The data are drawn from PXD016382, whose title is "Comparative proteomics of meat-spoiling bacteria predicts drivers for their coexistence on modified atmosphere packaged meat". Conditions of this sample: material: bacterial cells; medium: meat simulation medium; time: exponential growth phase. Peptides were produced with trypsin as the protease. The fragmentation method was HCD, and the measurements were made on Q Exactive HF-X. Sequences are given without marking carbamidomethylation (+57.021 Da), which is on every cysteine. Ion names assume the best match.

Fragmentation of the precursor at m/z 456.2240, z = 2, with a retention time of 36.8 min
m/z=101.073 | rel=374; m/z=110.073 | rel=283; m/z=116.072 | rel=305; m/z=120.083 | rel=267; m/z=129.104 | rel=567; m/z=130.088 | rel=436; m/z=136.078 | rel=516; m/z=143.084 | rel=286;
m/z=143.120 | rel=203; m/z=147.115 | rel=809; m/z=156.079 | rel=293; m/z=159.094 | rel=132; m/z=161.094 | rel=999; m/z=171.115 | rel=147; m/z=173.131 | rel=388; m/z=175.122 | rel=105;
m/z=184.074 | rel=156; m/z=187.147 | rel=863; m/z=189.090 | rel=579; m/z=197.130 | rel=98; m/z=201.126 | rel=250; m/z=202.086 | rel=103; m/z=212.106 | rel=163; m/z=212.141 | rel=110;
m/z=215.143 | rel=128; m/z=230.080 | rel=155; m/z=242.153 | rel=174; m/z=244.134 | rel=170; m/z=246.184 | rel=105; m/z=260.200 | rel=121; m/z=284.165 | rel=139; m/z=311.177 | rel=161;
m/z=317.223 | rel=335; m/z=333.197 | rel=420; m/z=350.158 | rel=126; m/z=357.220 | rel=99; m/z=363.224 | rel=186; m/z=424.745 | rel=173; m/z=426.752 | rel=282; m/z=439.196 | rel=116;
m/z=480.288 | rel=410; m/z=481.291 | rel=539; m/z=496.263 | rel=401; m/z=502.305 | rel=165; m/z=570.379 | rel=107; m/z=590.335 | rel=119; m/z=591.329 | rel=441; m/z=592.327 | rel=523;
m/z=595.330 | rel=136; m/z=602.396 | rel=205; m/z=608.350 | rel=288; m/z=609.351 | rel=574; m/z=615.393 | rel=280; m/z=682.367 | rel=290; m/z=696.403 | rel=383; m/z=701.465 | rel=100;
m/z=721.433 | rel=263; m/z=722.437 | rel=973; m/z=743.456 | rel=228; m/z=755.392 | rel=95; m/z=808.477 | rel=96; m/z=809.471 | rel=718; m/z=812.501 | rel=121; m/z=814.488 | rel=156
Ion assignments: 129.104 y1-H2O | 130.088 y1-NH3 | 136.078 immonium Y | 147.115 y1 | 159.094 immonium W | 202.086 a2 | 230.080 b2 | 333.197 y2 | 496.263 y3 | 595.330 y4 | 682.367 y5
Match: NDSVYWK
Conf.: 99%
Alternative assignments: none
Molecular formula: C42H58N10O13
Theoretical neutral mass: 910.4185 Da
Mass error: +16.4 ppm
Backbone bonds with an ion: 5 of 6
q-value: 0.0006
Source protein: Nucleoid-associated protein (RAK27_17020, A0AAW9JXP6)
Position in protein: 188-194
Measured neutral mass: 910.433 Da
Stretches of unproven order: N1-D2